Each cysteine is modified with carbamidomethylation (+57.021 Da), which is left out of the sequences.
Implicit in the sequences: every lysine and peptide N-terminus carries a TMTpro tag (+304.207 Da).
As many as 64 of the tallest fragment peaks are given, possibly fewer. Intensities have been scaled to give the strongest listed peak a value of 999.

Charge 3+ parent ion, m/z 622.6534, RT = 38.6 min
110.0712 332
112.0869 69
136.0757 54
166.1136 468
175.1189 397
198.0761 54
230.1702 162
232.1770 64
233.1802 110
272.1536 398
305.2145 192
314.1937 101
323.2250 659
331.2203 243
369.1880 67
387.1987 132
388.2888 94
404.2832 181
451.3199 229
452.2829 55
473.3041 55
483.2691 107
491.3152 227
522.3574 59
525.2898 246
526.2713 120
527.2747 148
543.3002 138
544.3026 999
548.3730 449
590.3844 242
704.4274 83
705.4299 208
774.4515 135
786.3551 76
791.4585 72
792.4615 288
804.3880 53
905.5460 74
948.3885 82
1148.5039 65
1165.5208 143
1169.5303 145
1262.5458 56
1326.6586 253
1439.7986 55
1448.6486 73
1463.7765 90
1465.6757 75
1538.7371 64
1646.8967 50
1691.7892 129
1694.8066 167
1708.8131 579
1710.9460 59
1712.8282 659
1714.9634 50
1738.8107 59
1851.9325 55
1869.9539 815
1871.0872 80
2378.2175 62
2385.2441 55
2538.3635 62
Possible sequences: {"VSVNSLCSGDPDRR": "99%"}
Molecular formula: C69[13C]7H129N23[15N]2O27S
Matched intensity: 28%
Backbone bonds with an ion: 8 of 13
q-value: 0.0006
Observed mass: 1864.938 Da
Stretches of unproven order: L6-D10, P11-D12
Peaks accounted for:
175.1189 → y1
331.2203 → y2
166.1136 → y2++
543.3002 → y4
272.1536 → y4++
404.2832 → b1
491.3152 → b2
590.3844 → b3
704.4274 → b4
791.4585 → b5
314.1937 → y2-NH3
525.2898 → y4-H2O
526.2713 → y4-NH3
473.3041 → b2-H2O
369.1880 → int PDR
112.0869 → imm R-NH3
305.2145 → tag ion

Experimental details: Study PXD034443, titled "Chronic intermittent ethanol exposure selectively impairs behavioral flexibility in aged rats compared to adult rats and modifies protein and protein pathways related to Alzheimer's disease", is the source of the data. Biological source: Rattus norvegicus. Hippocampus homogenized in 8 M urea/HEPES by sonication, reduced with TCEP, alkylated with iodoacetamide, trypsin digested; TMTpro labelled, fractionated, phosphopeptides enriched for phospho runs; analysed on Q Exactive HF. Sample details: material: hippocampus; time: aged (70 weeks old at start); tmt mix: ethanol gavage and water gavage rats; fraction: 24. The digest was prepared with trypsin. Mass spectrometer used: Q Exactive HF.